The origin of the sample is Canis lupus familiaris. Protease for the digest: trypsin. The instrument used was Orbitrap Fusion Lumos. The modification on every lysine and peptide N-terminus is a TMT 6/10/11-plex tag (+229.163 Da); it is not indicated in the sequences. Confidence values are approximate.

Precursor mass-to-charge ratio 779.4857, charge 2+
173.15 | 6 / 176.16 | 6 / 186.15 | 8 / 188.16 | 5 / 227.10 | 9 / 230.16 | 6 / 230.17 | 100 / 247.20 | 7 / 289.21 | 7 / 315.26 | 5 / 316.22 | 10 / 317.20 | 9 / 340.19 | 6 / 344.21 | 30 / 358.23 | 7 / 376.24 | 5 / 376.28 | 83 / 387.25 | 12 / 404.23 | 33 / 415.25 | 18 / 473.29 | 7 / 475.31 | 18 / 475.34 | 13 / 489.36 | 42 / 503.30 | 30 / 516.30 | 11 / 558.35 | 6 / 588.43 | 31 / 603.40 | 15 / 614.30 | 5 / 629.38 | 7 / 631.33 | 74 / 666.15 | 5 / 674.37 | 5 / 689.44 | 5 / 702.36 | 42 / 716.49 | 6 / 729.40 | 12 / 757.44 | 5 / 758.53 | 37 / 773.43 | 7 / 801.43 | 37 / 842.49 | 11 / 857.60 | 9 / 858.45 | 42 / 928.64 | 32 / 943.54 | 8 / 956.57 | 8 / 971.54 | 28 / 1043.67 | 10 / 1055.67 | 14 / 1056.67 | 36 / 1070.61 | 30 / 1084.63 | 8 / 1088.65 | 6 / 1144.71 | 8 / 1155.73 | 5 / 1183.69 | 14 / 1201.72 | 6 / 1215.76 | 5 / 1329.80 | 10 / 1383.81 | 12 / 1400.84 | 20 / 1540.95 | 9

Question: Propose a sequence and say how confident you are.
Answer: SSVPELIQVK
Estimated probability: 99%

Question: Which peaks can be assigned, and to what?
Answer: 230.17 (cleaved tag), 289.21 (a1), 317.20 (b1), 340.19 (internal PEL), 376.24 (a2), 376.28 (y1), 404.23 (b2), 475.31 (a3), 475.34 (y2), 503.30 (b3), 603.40 (y3), 716.49 (y4), 729.40 (b5), 842.49 (b6), 1055.67 (y7)

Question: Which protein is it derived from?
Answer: Amino acid transporter (SLC1A5, K7ZSN9), residues 497 to 506.